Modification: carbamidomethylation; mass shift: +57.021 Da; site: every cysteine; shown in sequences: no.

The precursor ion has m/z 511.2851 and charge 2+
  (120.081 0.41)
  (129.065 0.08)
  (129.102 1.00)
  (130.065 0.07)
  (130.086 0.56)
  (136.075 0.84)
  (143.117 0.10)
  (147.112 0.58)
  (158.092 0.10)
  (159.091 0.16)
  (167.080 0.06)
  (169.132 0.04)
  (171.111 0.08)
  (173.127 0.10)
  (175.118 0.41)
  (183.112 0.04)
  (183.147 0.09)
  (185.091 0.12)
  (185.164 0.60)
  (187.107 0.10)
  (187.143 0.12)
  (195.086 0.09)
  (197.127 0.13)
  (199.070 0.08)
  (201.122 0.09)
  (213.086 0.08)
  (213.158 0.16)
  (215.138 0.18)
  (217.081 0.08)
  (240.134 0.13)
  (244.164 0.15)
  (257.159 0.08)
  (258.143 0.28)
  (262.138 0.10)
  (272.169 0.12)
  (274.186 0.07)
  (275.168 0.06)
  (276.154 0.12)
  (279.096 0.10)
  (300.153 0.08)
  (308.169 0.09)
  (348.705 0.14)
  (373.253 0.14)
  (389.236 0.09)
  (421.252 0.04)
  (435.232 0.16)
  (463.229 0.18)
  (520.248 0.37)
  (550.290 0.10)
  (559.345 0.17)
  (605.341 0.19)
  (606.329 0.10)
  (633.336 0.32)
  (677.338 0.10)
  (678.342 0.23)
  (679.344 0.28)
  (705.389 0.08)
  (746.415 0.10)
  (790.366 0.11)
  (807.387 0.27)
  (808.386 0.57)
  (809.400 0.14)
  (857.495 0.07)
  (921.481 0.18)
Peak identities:
- 147.112: y1+ +K
- 276.154: y2+ +E
- 389.236: y3+ +L
- 559.345: y5+ +GI
- 348.705: y6++ +H
- 213.086: b2+ +[Gln->pyro-Glu]-QT
- 463.229: b4+ +IH
- 520.248: b5+ +G
- 633.336: b6+ +I
- 746.415: b7+ +L
- 129.102: y1-H2O+
- 130.086: y1-NH3+
- 258.143: y2-H2O+
- 308.169: b6-H2O++
- 185.091: a2+
- 435.232: a4+
- 605.341: a6+
- 421.252: IHGI internal
First choice: [Gln->pyro-Glu]-QTIHGILEK, probability 0.99
Modified residues: cyclisation to pyroglutamate on the N-terminus | Monoisotopic mass: 1020.5604 Da | Precursor error: -4.6 ppm | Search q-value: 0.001 | Protein's organism: Mus musculus | Order not shown by the fragments: Q1-T2

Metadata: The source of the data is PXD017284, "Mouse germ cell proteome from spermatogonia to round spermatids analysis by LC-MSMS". The biological source of the sample is Mus musculus. Protein digestion was performed with trypsin. The mass spectrometer used was Q Exactive HF, with HCD as the fragmentation method.